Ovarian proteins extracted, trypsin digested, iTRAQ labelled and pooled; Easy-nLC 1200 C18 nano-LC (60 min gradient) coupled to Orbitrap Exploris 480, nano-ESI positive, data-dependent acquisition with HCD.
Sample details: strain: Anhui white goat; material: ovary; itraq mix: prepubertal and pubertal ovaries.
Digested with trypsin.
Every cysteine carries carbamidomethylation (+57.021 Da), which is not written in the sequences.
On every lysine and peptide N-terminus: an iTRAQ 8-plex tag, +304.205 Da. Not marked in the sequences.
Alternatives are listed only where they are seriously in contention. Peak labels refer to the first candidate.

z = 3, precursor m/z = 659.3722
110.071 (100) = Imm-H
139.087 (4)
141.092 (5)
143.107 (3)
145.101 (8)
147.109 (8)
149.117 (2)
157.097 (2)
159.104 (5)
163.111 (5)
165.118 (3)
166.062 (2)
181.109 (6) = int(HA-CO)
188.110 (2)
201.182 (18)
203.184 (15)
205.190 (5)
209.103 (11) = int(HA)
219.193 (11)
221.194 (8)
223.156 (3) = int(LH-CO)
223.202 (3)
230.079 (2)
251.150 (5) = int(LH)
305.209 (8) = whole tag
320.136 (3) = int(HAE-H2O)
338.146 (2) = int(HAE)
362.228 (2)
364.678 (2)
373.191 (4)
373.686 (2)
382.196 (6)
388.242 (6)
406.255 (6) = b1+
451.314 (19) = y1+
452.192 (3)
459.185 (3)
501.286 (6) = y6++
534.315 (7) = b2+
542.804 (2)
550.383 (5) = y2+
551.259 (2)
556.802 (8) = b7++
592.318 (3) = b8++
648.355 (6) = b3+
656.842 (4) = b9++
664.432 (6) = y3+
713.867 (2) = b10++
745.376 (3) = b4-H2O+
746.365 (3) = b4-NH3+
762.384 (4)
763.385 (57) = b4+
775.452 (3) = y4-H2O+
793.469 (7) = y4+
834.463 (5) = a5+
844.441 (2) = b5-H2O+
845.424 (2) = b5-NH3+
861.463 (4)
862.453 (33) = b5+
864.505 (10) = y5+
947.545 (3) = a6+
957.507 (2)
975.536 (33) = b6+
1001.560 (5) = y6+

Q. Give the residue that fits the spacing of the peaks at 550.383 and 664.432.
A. The interval measures 114.049 and matches asparagine (N), residue mass 114.043.

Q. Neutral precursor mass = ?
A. Using (m/z − 1.00728) × 3, the mass is 1975.095 Da.

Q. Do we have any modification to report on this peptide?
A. Nope.

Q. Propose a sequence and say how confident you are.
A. TQNDVLHAENVK
Posterior probability: 99%

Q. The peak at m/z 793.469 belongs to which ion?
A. m/z 793.469 is due to y4+, that is, the last 4 residues (ENVK), charge 1+.